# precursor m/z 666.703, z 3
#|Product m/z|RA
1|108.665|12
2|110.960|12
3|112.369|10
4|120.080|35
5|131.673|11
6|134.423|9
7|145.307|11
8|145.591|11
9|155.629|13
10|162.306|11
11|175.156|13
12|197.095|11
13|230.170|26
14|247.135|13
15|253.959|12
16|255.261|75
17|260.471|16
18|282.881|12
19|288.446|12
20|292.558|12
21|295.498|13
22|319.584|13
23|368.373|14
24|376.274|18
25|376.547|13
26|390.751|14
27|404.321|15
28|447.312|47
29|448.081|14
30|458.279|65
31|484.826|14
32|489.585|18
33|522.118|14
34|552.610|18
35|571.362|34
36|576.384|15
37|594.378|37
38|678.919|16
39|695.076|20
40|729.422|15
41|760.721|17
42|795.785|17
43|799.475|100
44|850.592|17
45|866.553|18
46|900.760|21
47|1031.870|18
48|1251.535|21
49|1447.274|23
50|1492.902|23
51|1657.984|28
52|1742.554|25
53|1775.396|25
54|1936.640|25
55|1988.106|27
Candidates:
- (tmt)-IDLIDFDGNTAFAK(tmt): 90%
Formula: C86[13C]8H146N18[15N]2O27
Calculated mass: 1997.0875 Da
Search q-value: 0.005
Labelled peaks: 376.274 is y1, 447.312 is y2, 594.378 is y3, 458.279 is b2, 571.362 is b3, 799.475 is b5, 120.080 is Imm-F, 230.170 is intact tag

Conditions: Sampled organism(s): Mytilus galloprovincialis. Protease for the digest: trypsin. MS/MS acquired on LTQ Orbitrap Elite.